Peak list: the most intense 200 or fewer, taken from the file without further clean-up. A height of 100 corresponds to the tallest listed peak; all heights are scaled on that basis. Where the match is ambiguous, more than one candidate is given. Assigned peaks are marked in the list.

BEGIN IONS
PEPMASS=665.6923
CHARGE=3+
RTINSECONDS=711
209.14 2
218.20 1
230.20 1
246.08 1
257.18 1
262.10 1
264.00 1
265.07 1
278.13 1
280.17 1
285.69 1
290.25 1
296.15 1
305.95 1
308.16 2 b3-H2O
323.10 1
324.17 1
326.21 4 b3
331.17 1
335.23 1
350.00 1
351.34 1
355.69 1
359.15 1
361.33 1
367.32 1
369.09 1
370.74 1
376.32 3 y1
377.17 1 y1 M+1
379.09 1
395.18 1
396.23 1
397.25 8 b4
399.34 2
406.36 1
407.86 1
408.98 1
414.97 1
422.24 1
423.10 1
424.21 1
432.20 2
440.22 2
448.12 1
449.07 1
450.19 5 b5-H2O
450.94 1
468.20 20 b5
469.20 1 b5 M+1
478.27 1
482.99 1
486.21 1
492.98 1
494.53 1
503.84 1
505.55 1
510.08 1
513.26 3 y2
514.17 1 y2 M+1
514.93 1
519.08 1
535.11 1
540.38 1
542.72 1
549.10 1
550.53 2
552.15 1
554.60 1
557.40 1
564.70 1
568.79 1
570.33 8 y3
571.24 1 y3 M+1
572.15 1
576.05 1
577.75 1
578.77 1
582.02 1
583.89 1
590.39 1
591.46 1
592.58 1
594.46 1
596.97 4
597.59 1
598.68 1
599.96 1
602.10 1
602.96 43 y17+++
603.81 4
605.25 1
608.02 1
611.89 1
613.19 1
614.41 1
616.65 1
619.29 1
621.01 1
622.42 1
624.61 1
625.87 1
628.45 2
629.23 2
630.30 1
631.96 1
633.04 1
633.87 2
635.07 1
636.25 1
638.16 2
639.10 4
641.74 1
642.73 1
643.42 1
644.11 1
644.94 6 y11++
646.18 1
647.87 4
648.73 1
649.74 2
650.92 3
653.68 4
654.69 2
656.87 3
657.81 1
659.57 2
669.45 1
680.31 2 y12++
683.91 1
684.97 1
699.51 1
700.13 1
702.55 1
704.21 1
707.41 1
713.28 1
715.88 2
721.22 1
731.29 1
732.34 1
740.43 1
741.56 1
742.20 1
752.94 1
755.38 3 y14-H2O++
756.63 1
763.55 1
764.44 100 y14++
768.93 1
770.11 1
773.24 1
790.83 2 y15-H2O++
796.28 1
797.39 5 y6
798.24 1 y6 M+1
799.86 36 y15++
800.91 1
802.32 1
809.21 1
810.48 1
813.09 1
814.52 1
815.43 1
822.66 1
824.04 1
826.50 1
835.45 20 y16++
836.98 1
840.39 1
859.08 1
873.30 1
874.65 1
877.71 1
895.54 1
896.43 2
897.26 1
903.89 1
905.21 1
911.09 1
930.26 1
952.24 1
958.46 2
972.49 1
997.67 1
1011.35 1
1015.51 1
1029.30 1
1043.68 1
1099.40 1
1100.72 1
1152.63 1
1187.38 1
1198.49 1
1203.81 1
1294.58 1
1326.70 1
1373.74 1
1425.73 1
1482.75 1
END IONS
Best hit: TSHAAPAATSGFVGAVGHK[TMT6plex]
Estimated confidence: confident
Other possibilities: none in contention
PTMs: a TMT 6/10/11-plex tag on K19; Theoretical neutral mass: 1994.0537 Da; Error: +0.7 ppm; Intensity explained: 67%; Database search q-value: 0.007; Protein: Peroxisomal multifunctional enzyme type 2 (Hsd17b4, P51660); Protein positions: 312-330; Measured neutral mass: 1994.055 Da

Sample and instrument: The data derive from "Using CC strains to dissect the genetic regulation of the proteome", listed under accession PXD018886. Sampled organism(s): Mus musculus. Conditions of this sample: material: liver; strain: Collaborative Cross inbred strains (mixed); mixed: 10 Collaborative Cross mice of both sexes plus pooled reference channel. Enzymatic digestion was performed using trypsin. How were the spectra acquired? On Orbitrap Fusion Lumos, using CID. Fragment masses are of low resolution, good to about 0.5 m/z.